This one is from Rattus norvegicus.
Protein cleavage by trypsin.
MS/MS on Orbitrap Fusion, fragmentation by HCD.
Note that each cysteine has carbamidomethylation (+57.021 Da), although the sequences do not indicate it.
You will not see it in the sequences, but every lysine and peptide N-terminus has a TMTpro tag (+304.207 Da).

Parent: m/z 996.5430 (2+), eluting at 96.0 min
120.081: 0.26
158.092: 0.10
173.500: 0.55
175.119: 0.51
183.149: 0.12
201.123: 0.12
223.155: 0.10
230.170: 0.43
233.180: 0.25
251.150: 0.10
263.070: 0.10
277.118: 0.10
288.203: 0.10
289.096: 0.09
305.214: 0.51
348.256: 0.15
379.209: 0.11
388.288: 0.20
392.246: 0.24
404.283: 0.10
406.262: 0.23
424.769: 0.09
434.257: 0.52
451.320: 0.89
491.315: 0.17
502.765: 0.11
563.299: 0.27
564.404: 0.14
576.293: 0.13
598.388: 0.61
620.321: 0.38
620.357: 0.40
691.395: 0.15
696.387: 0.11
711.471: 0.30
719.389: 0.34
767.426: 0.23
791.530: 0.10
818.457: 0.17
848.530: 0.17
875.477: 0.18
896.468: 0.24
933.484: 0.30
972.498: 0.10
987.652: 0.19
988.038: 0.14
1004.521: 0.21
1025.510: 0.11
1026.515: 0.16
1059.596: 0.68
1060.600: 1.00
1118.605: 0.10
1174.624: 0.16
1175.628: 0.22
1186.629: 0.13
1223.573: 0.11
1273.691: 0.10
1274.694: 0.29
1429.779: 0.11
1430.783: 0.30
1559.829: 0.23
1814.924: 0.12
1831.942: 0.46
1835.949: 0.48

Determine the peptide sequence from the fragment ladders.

The precursor's neutral mass is 1991.071 Da, given m/z 996.5430 and charge 2+.

y ladder (C-terminus first), start = water + proton (19.018):
y1 175.119: +156.101 = R
y2 288.203: +113.084 = L/I
y4 576.293: +288.090 = maybe C(+57.02) + Q; order not shown
y 875.477: +299.184 = an open gap
y 1059.596: +184.119 = maybe A + L/I; order not shown
y 1174.624: +115.028 = D
y 1273.691: +99.067 = V
y 1429.779: +156.088 = maybe R, or G + V; order not shown
Mass difference, last y ion to MH+: 562.30 = a gap consistent with E + E, after taking off the terminal +304.21

b series, N-terminal residue first, counted from a proton (1.007):
b1 434.257: +433.250 = E with the terminal +304.21
b2 563.299: +129.042 = E
b3 620.321: +57.022 = G
b4 719.389: +99.068 = V
b5 818.457: +99.068 = V
b6 933.484: +115.027 = D
b7 1004.521: +71.037 = A

Between the cleavages of b 1004.521 and y 875.477, by the precursor mass: 113.09 = L/I

From these steps alone: EEGVVDAL(299.184 Da)(288.090 Da)LR. Each L may be isoleucine.

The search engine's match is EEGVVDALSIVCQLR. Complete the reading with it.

299.184 Da is SIV, whose residues add up to 299.185.
288.090 Da is C[+57.0215]Q, whose residues add up to 288.089.
The whole peptide comes to 1991.068 Da, against 1991.071 measured.

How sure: firm
Labelled peaks: y9+ 1059.60, b1+ 434.26, y1+ 175.12, tag ion 305.21, b3+ 620.32, b4+ 719.39, b6+ 933.48, b2+ 563.30, a1+ 406.26, y10+ 13C 1175.63, b7+ 1004.52, y7+ 875.48, b5+ 818.46, y10+ 1174.62, a4+ 691.40, b9-H2O+ 1186.63, y4+ 576.29, y13+ 1429.78, y11+ 1273.69, y1-NH3+ 158.09, y2+ 288.20